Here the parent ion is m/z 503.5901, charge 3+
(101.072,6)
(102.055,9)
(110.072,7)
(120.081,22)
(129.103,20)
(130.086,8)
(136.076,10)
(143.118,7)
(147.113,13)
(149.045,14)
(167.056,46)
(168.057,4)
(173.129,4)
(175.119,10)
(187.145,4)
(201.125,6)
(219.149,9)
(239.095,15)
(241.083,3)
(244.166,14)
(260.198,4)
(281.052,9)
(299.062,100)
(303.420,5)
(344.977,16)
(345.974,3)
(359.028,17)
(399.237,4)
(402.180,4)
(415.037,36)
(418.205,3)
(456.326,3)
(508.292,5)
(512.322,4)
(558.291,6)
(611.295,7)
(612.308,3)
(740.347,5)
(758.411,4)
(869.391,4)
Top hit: KAQALQEECGYLR
Probability: 90%
Modifications: none
Elemental formula: C64H105N19O21S
Calculated mass: 1507.7453 Da
Explained intensity: 13%
Backbone bonds with an ion: 7 of 12
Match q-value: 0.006
Protein match: Neurofilament heavy polypeptide (NEFH, P12036)
Position in protein: 219-231
Neutral mass: 1507.748 Da
Residues whose order the peaks leave open: K1-A4, G10-L12
Ion assignments:
mz,ion
101.07,imm(Q)
102.06,imm(E)
136.08,imm(Y)
175.12,y1+
399.24,b4+
508.29,y4+
512.32,b5+
611.30,y5+
740.35,y6+
869.39,y7+

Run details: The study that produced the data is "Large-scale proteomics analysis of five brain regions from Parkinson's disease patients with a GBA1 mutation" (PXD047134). The biological source of the sample is Homo sapiens. Non-targeted proteomics of post-mortem brain tissue from Parkinson's disease patients with a GBA1 mutation, idiopathic Parkinson's disease patients and matched controls. The study asks how protein levels and pathways differ between these groups across five brain regions. Sample conditions: material: brain tissue; clinical group: idiopathic Parkinson's disease. Cleaved with trypsin. Which instrument and fragmentation? Q Exactive HF and HCD.